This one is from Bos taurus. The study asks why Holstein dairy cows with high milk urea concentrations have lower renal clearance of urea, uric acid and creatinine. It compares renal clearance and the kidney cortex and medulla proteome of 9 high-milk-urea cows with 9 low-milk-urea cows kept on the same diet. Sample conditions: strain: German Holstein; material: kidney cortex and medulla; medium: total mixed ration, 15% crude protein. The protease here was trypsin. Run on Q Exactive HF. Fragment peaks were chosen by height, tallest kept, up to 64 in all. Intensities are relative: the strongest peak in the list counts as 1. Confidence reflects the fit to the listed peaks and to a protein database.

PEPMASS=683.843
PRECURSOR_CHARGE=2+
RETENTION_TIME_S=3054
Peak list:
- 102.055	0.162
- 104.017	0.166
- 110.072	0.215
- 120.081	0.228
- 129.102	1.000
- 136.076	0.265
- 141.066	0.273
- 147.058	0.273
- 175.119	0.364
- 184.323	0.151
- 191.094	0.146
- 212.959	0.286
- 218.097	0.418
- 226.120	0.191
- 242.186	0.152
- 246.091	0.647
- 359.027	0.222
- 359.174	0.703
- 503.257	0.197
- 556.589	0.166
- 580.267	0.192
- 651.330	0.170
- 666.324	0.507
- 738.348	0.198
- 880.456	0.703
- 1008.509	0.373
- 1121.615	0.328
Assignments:
175.119  y1 +R
503.257  y5
666.324  y6 +Y
880.456  y8 +TI
1008.509  y9 +Q
246.091  b2 +C[Propionamide]A
359.174  b3 +L
147.058  a1
218.097  a2
102.055  imm E
136.076  imm Y
Sequence: C[Propionamide]ALQTIYGAEAR, 0.99
Matched intensity: 53%
Backbone bonds with an ion: 6 of 11
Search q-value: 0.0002